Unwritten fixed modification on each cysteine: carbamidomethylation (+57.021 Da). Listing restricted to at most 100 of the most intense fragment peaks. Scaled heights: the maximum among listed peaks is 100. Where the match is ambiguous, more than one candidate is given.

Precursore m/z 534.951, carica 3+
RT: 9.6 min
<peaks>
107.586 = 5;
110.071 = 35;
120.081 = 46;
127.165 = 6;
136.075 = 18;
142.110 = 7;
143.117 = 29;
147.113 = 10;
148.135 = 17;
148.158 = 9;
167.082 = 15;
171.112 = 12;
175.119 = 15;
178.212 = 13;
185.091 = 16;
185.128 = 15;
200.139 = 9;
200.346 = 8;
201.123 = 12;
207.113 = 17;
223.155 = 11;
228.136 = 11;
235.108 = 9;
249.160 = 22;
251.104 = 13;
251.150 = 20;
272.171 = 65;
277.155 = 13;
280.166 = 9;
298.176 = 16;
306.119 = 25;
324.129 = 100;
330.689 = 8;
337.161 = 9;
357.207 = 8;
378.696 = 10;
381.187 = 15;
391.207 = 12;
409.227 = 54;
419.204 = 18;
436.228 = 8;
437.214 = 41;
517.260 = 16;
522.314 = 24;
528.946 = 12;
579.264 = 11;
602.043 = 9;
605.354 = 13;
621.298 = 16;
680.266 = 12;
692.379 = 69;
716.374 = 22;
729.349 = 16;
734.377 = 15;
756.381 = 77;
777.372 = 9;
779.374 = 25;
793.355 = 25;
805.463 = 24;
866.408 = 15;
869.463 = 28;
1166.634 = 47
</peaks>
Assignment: EGHLPSILSM[Oxidation]IHPR (0.99)
Modified residues: oxidation on M10
Share of listed intensity explained: 62%
Bond coverage: 9 of 13
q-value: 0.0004
Neutral mass: 1601.831 Da
What each peak is: immonium H at 110.071, internal-PS-H2O at 167.082, y1 at 175.119, internal-PS at 185.091, internal-SI at 201.123, internal-HL-CO at 223.155, internal-HL at 251.150, y2 at 272.171, internal-LPS-H2O at 280.166, internal-LPS at 298.176, b3-H2O at 306.119, b3 at 324.129, y6++ at 378.696, y3 at 409.227, b4-H2O at 419.204, b4 at 437.214, y4 at 522.314, parent-H2O+++ at 528.946, y5-CH4SO at 605.354, b6 at 621.298, y6-CH4SO at 692.379, b7-H2O at 716.374, b7 at 734.377, y6 at 756.381, y7-CH4SO at 805.463, y7 at 869.463, y10 at 1166.634

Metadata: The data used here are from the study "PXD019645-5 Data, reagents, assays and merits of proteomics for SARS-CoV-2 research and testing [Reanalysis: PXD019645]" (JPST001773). Protease: trypsin. The data come from Orbitrap Fusion Lumos.